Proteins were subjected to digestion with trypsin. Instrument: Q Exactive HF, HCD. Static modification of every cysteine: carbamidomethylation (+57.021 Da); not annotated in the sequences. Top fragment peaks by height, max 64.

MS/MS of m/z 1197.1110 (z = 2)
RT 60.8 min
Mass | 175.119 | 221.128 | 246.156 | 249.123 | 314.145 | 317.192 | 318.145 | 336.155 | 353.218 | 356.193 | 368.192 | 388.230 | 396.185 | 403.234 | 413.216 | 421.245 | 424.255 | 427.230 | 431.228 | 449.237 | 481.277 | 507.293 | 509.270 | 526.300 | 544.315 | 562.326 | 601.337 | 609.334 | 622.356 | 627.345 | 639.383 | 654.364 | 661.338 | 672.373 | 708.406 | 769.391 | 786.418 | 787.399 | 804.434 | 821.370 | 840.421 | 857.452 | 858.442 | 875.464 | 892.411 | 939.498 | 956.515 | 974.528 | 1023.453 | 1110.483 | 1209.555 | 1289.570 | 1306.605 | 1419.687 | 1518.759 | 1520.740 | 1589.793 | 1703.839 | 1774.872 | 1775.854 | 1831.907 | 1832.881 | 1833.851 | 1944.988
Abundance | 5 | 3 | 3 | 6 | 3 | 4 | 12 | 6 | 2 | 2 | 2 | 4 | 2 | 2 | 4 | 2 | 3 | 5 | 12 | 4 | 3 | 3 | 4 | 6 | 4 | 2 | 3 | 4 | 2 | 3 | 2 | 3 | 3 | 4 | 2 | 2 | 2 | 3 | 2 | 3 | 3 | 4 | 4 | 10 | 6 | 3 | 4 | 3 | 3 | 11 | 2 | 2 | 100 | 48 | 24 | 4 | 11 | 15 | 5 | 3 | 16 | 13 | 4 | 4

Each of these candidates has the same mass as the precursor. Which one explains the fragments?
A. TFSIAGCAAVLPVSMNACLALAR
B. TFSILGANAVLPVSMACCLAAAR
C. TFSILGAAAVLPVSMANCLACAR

(B)

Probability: 99%
Fragment annotation:
- 1306.61: y12+
- 1419.69: y13+
- 1518.76: y14+
- 1831.91: y18+
- 1703.84: y16+
- 318.15: b3-H2O+
- 431.23: b4-H2O+
- 1110.48: y10+
- 1589.79: y15+
- 875.46: b9+
- 336.16: b3+
- 249.12: b2+
- 892.41: y8+
- 1774.87: y17+
- 175.12: y1+
- 317.19: y3+
- 544.32: b5-H2O+
- 857.45: b9-H2O+
- 1944.99: y19+
- 858.44: b9-NH3+
- 672.37: b7-H2O+
- 388.23: y4+
- 449.24: b4+
- 956.52: b10-H2O+
- 787.40: b8-NH3+
- 221.13: a2+
- 1023.45: y9+
- 821.37: y7+
- 246.16: y2+
- 974.53: b10+
- 314.15: internal-GANA
- 601.34: b6-H2O+
- 661.34: y6+
- 1209.56: y11+
- 356.19: internal-LGAN
- 786.42: b8-H2O+
- 1289.57: y12-NH3+
- 562.33: b5+
- 421.25: a4+